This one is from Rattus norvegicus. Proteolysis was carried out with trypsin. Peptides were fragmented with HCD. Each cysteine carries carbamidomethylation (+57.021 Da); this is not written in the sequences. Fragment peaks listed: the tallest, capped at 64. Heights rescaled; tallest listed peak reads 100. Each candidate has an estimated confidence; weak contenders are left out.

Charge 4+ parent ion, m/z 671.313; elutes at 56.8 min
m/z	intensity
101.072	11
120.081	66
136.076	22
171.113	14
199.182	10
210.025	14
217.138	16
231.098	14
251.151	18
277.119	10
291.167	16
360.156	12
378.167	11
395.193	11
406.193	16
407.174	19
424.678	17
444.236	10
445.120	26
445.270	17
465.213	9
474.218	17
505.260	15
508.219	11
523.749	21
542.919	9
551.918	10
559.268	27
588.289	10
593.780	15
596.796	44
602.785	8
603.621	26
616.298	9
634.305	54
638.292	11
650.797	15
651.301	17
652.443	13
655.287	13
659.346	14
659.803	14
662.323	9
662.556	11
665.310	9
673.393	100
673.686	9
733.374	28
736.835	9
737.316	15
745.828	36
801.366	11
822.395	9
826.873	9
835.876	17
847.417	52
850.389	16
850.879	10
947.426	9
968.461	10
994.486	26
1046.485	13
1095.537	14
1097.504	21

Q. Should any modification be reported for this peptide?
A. Yes, report deamidation on N13.

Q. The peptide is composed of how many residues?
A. 25 amino acid residues.

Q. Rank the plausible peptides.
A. LHDEDHTVVASNN[+0.9840]GPTFNVEVDGSK (highly likely)

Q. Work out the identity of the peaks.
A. 120.081 = immonium F, 171.113 = VA internal, 251.151 = b2, 291.167 = y3, 406.193 = y4, 424.678 = b7^2, 465.213 = b8-H2O^2, 474.218 = b8^2, 505.260 = y5, 523.749 = b9^2, 559.268 = b10^2, 588.289 = y11-NH3^2, 593.780 = b11-H2O^2, 596.796 = y11^2, 602.785 = b11^2, 616.298 = y6-H2O, 634.305 = y6, 650.797 = b12-H2O^2, 651.301 = b12-H2O^2+i, 659.803 = b12^2, 733.374 = y7, 737.316 = b14-NH3^2, 745.828 = b14^2, 835.876 = b16-H2O^2, 847.417 = y8, 947.426 = b8, 968.461 = y19^2, 994.486 = y9, 1046.485 = b9, 1095.537 = y10